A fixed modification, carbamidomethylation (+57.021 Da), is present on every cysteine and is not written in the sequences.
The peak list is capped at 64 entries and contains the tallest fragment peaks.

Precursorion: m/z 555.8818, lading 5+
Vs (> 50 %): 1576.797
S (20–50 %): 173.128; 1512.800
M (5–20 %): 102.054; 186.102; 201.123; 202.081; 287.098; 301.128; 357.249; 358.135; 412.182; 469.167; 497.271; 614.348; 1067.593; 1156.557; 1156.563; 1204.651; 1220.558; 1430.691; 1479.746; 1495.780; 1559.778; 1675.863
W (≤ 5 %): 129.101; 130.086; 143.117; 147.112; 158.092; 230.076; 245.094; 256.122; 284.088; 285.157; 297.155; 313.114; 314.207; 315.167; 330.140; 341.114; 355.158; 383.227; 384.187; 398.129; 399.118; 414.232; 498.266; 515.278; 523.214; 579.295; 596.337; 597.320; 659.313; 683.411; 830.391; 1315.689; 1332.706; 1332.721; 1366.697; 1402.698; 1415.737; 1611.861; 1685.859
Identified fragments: 147.112 = y1, 357.249 = y3, 683.411 = y6, 1067.593 = y9, 1204.651 = y10, 1332.706 = y11, 1479.746 = y12, 1576.797 = y13, 1675.863 = y14, 201.123 = b2, 314.207 = b3, 515.278 = b5, 614.348 = b6, 129.101 = y1-H2O, 130.086 = y1-NH3, 1315.689 = y11-NH3, 1415.737 = y12-CH4SO, 1512.800 = y13-CH4SO, 1559.778 = y13-NH3, 1611.861 = y14-CH4SO, 383.227 = b4-H2O, 497.271 = b5-H2O, 596.337 = b6-H2O, 597.320 = b6-NH3, 173.128 = a2, 202.081 = int. SN, 230.076 = int. DN, 245.094 = int. PM[+15.9949], 285.157 = int. NAV, 287.098 = int. GDN, 297.155 = int. LSN-H2O, 315.167 = int. LSN, 358.135 = int. GDNA, 414.232 = int. LSNV, 102.054 = Imm-E
Match: SLLSNVEGDNAVPM[+15.9949]QHNNRPTQPLK, probability 99%
Modified residues: oxidation on M14 | Error: -1.6 ppm | Matched intensity: 74% | Species: Homo sapiens

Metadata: Species in the dataset: Homo sapiens and Trypanosoma cruzi cruzi. Digestion of the proteins employed trypsin. Instrument for these spectra: TripleTOF 6600.